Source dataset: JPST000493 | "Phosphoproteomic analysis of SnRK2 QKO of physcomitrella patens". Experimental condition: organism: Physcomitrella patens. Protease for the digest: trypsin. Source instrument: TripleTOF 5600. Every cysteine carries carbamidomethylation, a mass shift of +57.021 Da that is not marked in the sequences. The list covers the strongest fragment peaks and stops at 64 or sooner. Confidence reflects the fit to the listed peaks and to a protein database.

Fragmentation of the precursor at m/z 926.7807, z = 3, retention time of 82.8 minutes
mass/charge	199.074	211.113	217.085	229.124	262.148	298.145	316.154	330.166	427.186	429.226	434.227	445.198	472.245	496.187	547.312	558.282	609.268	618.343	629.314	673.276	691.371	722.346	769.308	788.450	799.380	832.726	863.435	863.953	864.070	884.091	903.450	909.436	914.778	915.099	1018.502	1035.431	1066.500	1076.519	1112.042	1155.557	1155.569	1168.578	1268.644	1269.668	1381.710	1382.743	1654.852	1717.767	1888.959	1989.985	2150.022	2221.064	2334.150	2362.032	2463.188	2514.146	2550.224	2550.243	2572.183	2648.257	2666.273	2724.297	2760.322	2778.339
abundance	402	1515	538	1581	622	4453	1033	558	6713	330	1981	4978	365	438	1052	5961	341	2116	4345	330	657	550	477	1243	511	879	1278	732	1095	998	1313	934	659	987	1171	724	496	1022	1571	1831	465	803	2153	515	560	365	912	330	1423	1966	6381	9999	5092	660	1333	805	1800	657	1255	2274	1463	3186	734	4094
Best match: (+42.01)-SVSELACTYACLILHDDGIAITADK - 0.99
Elemental formula: C119H192N30O42S2
Calculated monoisotopic mass: 2777.3252 Da
Intensity explained: 70%
Neutral mass: 2777.320 Da
Fragment ions: {"y4": 434.227, "y5": 547.312, "y6": 618.343, "y8": 788.450, "y10": 1018.502, "y11": 1155.569, "y12": 1268.644, "y13": 1381.710, "y13^2": 691.371, "y15": 1654.852, "y16^2": 863.435, "y17": 1888.959, "y18": 1989.985, "y19": 2150.022, "y20": 2221.064, "y21": 2334.150, "y22": 2463.188, "y23": 2550.224, "b3": 316.154, "b4": 445.198, "b5": 558.282, "b6": 629.314, "y19-H2O^2": 1066.500, "b3-H2O": 298.145, "b4-H2O": 427.186, "b9-H2O": 1035.431, "precursor": 2778.339, "int. SEL": 330.166, "int. ACTY": 496.187}